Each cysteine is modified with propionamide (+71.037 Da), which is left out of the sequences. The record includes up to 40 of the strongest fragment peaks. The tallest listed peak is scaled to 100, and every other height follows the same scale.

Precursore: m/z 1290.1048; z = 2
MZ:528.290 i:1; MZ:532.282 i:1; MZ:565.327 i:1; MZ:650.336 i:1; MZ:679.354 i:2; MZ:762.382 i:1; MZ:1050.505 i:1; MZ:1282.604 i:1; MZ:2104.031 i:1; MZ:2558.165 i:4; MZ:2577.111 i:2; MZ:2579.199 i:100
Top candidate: (-17.03)-QLNIIQNAEAVHFFCNYEESR
P(correct): 0.60
Alternative assignments: none found
Fragment ions:
565.327,b5
2579.199,prec

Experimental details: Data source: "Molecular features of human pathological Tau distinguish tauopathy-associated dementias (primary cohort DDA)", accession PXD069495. Species sampled: Homo sapiens. The protein sample was treated with trypsin for digestion. Spectrometer: timsTOF Pro.